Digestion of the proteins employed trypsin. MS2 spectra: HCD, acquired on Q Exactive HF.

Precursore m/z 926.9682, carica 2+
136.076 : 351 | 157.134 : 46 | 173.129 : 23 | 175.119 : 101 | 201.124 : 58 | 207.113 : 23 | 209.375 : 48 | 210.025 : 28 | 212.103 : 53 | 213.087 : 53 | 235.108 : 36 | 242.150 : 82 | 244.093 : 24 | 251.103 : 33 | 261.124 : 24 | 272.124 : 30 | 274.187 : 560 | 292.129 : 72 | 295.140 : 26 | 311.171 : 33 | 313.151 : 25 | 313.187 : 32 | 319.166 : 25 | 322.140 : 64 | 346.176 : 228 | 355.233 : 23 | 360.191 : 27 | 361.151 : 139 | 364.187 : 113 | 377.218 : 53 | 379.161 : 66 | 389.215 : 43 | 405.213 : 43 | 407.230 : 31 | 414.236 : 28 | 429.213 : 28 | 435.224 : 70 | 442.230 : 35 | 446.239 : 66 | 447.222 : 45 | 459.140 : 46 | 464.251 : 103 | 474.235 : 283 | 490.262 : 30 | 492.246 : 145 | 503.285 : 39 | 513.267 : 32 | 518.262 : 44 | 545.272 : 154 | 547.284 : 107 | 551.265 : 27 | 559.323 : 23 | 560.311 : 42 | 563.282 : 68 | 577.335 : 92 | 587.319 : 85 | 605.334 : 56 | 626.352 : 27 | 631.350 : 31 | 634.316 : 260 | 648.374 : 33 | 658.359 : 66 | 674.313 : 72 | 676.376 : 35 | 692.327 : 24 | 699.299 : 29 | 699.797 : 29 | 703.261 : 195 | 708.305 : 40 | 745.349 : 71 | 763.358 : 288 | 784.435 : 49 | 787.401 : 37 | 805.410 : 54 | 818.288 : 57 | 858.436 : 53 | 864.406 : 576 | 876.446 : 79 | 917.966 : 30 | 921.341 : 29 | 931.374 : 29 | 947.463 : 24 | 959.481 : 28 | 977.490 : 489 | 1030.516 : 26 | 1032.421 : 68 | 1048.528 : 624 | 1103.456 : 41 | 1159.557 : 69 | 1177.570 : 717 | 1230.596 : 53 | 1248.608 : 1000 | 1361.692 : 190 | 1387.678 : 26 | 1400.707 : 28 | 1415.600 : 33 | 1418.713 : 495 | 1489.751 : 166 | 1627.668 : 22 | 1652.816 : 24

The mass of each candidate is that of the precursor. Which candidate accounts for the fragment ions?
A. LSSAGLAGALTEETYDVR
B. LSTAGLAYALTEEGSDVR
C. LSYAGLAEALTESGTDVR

LSYAGLAEALTESGTDVR, labeled C. Matching b and y ions: 6 for A, 5 for B and 23 for C.

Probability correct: 0.99
Matched peaks: 175.119 -> y1, 274.187 -> y2, 389.215 -> y3, 490.262 -> y4, 547.284 -> y5, 634.316 -> y6, 763.358 -> y7, 864.406 -> y8, 977.490 -> y9, 1048.528 -> y10, 1177.570 -> y11, 1248.608 -> y12, 1361.692 -> y13, 1418.713 -> y14, 1489.751 -> y15, 1652.816 -> y16, 201.124 -> b2, 364.187 -> b3, 435.224 -> b4, 492.246 -> b5, 605.334 -> b6, 805.410 -> b8, 876.446 -> b9, 745.349 -> y7-H2O, 959.481 -> y9-H2O, 1030.516 -> y10-H2O, 1159.557 -> y11-H2O, 1230.596 -> y12-H2O, 1400.707 -> y14-H2O, 346.176 -> b3-H2O, 474.235 -> b5-H2O, 587.319 -> b6-H2O, 658.359 -> b7-H2O, 787.401 -> b8-H2O, 858.436 -> b9-H2O, 173.129 -> a2, 407.230 -> a4, 464.251 -> a5, 577.335 -> a6, 917.966 -> p-H2O^2, 207.113 -> int(YA-CO), 235.108 -> int(YA), 242.150 -> int(AGL), 251.103 -> int(SY), 272.124 -> int(AEA), 292.129 -> int(YAG), 313.187 -> int(AGLA), 322.140 -> int(SYA), 379.161 -> int(SYAG), 405.213 -> int(YAGL), 136.076 -> imm. Y